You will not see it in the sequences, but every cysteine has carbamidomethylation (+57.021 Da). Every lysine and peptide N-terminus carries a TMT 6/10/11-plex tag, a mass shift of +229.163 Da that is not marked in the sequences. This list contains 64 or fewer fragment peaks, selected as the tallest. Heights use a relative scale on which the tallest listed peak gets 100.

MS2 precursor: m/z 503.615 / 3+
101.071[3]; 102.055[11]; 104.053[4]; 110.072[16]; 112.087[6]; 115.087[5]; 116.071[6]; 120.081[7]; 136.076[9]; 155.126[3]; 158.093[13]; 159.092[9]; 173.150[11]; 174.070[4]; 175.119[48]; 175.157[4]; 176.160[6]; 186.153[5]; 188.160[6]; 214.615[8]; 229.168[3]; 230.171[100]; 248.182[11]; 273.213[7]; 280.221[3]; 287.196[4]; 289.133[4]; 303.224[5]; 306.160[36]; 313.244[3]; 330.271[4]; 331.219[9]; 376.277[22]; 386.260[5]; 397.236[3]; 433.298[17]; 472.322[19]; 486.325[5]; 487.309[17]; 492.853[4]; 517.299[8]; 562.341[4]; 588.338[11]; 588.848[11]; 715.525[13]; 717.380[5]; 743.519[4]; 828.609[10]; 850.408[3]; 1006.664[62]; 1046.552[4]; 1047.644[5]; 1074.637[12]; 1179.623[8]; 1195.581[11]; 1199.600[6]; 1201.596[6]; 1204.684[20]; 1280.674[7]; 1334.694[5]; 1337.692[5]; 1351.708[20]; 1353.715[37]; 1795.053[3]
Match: TWAEKEMR, near certain, 99%
Mods: only the fixed ones
Calculated mass: 1507.8223 Da
Matched intensity: 38%
Bonds covered: 7 of 7
Protein match: Serine/threonine-protein kinase RIO1 (RIOK1, Q9BRS2)
Order taken from the database: none
Matched peaks: y1 175.12, y2 306.16, b1 331.22, b2 517.30, b3 588.34, b4 717.38, b5 1074.64, y1-NH3 158.09, y2-NH3 289.13, a1 303.22, Imm-E 102.06, Imm-M 104.05, Imm-R-NH3 112.09, Imm-W 159.09, intact tag 230.17

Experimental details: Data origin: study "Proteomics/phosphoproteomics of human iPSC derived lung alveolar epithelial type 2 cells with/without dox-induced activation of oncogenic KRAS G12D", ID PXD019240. Material from Homo sapiens was analysed. Experimental condition: strain: iPSC line with NKX2-1 GFP and SFTPC tdTomato reporters; material: iPSC-derived alveolar epithelial type 2 cells; genotype: doxycycline-inducible KRAS G12D in AAVS1; extract: whole proteome; tmt mix: doxycycline vs vehicle. Digestion protease: trypsin. Instrument of acquisition: Q Exactive HF-X. Where isotope peaks gave a fragment's charge, it was converted to its singly charged m/z.